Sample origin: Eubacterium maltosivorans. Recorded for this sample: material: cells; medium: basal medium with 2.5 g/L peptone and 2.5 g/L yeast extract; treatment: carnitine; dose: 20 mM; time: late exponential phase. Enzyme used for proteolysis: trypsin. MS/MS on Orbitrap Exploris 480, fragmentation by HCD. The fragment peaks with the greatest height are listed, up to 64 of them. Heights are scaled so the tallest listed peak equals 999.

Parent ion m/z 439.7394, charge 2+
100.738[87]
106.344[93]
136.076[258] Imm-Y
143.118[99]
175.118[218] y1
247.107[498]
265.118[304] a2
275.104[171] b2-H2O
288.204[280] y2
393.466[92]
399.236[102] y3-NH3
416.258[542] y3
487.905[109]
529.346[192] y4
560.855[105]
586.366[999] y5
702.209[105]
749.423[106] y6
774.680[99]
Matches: {"EYGLQLR": "99%"}
Modified residues: none; Elemental formula: C39H63N11O12; Monoisotopic mass: 877.4658 Da; Precursor mass error: -1.7 ppm; Explained intensity: 71%; Backbone bonds with an ion: 6 of 6; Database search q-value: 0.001; Protein: Small ribosomal subunit protein uS4 (rpsD, A0A4P9CAH6); Residues: 53-59; Organism: Eubacterium maltosivorans; Precursor neutral mass: 877.464 Da; Cleavage: one end was not made by the enzyme; Residues whose order the peaks leave open: none